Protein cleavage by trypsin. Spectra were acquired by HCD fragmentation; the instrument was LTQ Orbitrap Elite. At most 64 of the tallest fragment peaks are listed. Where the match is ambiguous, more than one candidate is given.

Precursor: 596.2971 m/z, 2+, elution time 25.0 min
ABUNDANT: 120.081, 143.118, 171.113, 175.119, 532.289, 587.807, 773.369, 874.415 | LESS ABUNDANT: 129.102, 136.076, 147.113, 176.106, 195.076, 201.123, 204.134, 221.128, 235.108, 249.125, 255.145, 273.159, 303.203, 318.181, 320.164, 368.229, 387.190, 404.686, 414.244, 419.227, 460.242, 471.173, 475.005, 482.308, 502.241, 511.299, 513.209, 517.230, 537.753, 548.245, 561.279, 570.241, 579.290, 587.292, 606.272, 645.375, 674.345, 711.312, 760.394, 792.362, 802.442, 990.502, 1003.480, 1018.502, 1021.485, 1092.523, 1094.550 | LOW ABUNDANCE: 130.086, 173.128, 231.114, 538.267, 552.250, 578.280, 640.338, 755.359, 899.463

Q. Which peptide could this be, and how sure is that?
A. VAFTPDEEVGK, 99%

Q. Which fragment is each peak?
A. 147.113 [y1], 204.134 [y2], 303.203 [y3], 773.369 [y7], 387.190 [y7²⁺], 874.415 [y8], 1021.485 [y9], 1092.523 [y10], 171.113 [b2], 318.181 [b3], 419.227 [b4], 129.102 [y1-H2O], 130.086 [y1-NH3], 755.359 [y7-H2O], 1003.480 [y9-H2O], 502.241 [y9-H2O²⁺], 537.753 [y10-H2O²⁺], 143.118 [a2], 587.292 [precursor-H2O²⁺], 221.128 [int(FT-CO)], 231.114 [int(FT-H2O)], 249.125 [int(FT)], 471.173 [int(PDEE)], 570.241 [int(PDEEV)], 120.081 [F immonium]

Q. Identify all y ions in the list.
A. y1, y2, y3, y7, y8, y9 and y10.

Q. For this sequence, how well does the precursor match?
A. Error -1.9 ppm vs. calculated m/z 596.2982.

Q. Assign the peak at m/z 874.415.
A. m/z 874.415 corresponds to y8, i.e. the last 8 residues (TPDEEVGK), charge 1+.

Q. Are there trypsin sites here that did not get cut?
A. The peptide contains none.